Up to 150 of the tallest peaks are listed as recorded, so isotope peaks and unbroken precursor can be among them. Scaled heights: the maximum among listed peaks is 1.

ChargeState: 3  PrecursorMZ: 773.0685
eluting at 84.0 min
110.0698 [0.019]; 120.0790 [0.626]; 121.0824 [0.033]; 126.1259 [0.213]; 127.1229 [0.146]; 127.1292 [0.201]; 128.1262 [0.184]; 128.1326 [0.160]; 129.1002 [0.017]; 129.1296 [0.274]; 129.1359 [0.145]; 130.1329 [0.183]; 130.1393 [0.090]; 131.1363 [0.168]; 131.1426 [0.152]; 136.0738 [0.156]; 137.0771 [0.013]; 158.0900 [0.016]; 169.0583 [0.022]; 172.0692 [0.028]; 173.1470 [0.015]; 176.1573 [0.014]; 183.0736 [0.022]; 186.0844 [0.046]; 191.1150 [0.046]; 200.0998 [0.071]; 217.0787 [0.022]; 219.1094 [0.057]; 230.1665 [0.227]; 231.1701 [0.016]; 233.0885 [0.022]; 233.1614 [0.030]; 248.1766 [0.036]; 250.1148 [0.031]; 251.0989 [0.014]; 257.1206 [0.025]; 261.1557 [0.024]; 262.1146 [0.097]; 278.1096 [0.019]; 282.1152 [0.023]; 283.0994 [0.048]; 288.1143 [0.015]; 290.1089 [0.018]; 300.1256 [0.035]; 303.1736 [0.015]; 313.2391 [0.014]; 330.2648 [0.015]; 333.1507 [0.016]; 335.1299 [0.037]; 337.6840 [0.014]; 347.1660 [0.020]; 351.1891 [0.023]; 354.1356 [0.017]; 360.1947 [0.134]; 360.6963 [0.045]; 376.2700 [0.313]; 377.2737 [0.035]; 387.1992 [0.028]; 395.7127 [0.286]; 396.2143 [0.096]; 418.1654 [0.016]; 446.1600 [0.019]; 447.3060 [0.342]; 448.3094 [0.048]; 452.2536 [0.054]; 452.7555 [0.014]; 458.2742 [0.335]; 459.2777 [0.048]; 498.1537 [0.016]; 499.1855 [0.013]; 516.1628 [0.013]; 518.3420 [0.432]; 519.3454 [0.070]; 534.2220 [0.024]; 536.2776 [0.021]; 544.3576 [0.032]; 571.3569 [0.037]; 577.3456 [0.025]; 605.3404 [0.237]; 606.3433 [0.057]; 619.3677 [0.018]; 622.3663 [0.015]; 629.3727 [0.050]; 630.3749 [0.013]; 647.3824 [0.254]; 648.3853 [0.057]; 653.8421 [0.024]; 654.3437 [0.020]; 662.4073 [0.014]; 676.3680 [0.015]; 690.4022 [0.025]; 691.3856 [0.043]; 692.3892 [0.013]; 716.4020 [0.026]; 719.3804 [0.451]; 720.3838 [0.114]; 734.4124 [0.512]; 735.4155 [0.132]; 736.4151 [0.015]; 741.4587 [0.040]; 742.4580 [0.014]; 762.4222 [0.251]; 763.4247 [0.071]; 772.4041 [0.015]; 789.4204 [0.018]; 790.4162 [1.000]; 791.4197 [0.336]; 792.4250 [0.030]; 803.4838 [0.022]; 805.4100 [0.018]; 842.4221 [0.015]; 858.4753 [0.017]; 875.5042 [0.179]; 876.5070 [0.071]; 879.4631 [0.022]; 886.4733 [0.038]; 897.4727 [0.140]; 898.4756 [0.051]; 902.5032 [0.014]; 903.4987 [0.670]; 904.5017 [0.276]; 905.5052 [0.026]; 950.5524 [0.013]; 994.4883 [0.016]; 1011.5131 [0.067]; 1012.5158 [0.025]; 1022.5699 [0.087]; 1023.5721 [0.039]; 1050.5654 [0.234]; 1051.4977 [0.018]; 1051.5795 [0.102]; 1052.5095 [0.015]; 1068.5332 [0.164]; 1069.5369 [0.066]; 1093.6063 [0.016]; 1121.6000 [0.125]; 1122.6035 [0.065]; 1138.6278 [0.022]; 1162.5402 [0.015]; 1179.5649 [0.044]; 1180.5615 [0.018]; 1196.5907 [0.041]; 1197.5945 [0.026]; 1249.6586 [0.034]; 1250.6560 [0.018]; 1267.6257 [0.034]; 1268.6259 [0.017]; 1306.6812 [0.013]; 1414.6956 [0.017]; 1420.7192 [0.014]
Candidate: [+229.1629]-K[+100.0160]FNALFAQGNYSEAAK[+229.1629]
Confidence: very likely
Could also be: none close
PTMs: a TMT 6/10/11-plex tag on the N-terminus, succinylation on K1 and a TMT 6/10/11-plex tag on K16
Theoretical neutral mass: 2316.2156 Da
Share of listed intensity explained: 93%
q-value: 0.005
Neutral mass: 2316.184 Da
Ion assignments:
ion	m/z
y1	376.2700
y2	447.3060
y3	518.3420
y4	647.3824
y5	734.4124
y6	897.4727
y7	1011.5131
y8	1068.5332
y9	1196.5907
y10	1267.6257
y11	1414.6956
b1	458.2742
b2	605.3404
b2 2+	303.1736
b3	719.3804
b3 2+	360.1947
b4	790.4162
b4 2+	395.7127
b5	903.4987
b5 2+	452.2536
b6	1050.5654
b7	1121.6000
b8	1249.6586
b9	1306.6812
b9 2+	653.8421
b10	1420.7192
y4-H2O	629.3727
y5-H2O	716.4020
y6-H2O	879.4631
y7-NH3	994.4883
y9-NH3	1179.5649
b3-H2O 2+	351.1891
b4-NH3 2+	387.1992
b5-NH3	886.4733
a2	577.3456
a3	691.3856
a4	762.4222
a5	875.5042
a6	1022.5699
a7	1093.6063
NA-CO internal	158.0900
GN internal	172.0692
NA internal	186.0844
FA-CO internal	191.1150
AQ internal	200.0998
SE internal	217.0787
FA internal	219.1094
YS-H2O internal	233.0885
LF-CO internal	233.1614
NY-CO internal	250.1148
YS internal	251.0989
AQG internal	257.1206
LF internal	261.1557
FN internal	262.1146
NY internal	278.1096
SEA internal	288.1143
QGN internal	300.1256
FNA internal	333.1507
GNY internal	335.1299
FAQ internal	347.1660
imm(F)	120.0790
imm(Y)	136.0738
cleaved tag	230.1665
tag reporter	126.1259
tag reporter	127.1229
tag reporter	127.1292
tag reporter	128.1262
tag reporter	128.1326
tag reporter	129.1296
tag reporter	129.1359
tag reporter	130.1329
tag reporter	130.1393
tag reporter	131.1363
tag reporter	131.1426
imm(F) M+1	121.0824
imm(Y) M+1	137.0771
cleaved tag M+1	231.1701
b3 2+ M+1	360.6963
y1 M+1	377.2737
b4 2+ M+1	396.2143
y2 M+1	448.3094
b5 2+ M+1	452.7555
b1 M+1	459.2777
y3 M+1	519.3454
b2 M+1	606.3433
y4-H2O M+1	630.3749
y4 M+1	648.3853
b9 2+ M+1	654.3437
a3 M+1	692.3892
b3 M+1	720.3838
y5 M+1	735.4155
y5 M+2	736.4151
a4 M+1	763.4247
b4 M+1	791.4197
b4 M+2	792.4250
a5 M+1	876.5070
y6 M+1	898.4756
b5 M+1	904.5017
b5 M+2	905.5052
y7 M+1	1012.5158
a6 M+1	1023.5721
y8 M+1	1069.5369
b7 M+1	1122.6035
y9-NH3 M+1	1180.5615
y9 M+1	1197.5945
b8 M+1	1250.6560
y10 M+1	1268.6259

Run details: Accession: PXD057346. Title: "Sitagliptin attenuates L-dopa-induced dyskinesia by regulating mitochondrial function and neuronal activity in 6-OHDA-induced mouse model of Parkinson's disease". Species of origin: Mus musculus. Striatal proteins digested on S-Trap with trypsin/LysC, TMT 11-plex labelled, pooled, high-pH reversed-phase fractionated into 24 fractions; nanoLC on C18 with Orbitrap Exploris 240 plus FAIMS Pro (CV -45/-60), HCD MS/MS. Experimental condition: run type: fraction series; material: striatum; mixed conditions: vehicle + L-dopa and sitagliptin + L-dopa; fraction: fraction 07. Proteins were digested with trypsin. Mass spectrometer Orbitrap Exploris 240, fragmentation HCD.